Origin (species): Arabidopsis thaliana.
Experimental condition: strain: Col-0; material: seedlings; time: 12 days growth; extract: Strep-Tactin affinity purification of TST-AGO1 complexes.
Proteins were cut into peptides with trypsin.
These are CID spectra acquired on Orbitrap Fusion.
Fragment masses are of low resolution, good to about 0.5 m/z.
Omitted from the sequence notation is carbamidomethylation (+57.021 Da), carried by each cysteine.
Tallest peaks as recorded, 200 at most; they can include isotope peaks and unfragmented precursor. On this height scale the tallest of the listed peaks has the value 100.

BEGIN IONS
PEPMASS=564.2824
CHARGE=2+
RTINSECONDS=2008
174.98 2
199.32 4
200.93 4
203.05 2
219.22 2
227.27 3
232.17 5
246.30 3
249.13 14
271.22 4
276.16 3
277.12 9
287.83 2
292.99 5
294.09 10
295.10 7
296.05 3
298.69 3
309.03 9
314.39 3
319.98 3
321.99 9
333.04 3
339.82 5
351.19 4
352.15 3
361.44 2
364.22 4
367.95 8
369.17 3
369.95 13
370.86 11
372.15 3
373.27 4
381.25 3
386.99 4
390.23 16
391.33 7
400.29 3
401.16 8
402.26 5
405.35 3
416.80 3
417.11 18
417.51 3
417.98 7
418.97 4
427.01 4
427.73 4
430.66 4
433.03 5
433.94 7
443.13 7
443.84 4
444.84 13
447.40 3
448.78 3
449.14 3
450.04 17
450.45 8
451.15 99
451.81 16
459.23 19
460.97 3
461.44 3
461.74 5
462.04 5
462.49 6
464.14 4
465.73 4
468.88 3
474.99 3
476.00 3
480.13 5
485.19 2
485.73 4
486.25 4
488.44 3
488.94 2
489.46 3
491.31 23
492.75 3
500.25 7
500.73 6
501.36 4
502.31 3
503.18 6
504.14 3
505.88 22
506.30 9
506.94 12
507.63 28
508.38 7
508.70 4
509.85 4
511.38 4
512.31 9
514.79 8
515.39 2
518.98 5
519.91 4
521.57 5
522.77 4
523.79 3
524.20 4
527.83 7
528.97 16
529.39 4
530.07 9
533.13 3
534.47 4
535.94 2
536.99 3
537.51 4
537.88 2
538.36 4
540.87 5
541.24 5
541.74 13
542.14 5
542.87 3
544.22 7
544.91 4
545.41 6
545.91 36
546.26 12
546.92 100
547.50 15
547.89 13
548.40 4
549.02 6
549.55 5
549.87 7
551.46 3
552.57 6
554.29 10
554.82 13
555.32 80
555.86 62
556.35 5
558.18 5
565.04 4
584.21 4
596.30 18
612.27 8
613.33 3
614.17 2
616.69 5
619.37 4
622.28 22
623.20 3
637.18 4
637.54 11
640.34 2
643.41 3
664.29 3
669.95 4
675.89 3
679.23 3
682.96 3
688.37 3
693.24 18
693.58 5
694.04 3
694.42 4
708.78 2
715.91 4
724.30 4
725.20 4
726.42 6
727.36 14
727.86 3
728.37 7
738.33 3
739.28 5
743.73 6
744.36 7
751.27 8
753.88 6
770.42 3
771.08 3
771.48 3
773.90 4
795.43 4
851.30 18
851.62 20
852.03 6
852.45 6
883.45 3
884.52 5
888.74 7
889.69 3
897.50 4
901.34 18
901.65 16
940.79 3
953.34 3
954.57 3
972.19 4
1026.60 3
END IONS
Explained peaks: 249.13 (a2); 277.12 (b2); 364.22 (b3); 390.23 (y4); 417.11 (b4-H2O); 491.31 (y5); 506.30 (b5); 555.32 (prec-H2O++); 622.28 (y6); 623.20 (y6 iso1); 693.24 (y7); 738.33 (b7); 795.43 (b8); 851.62 (y9)
Best candidate: LYSAAMTGSAR
Confidence: very strong, 99%
Modifications: none
Molecular formula: C47H78N14O16S
Intensity explained: 15%
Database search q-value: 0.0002
Order not shown by the fragments: L1-Y2, S9-R11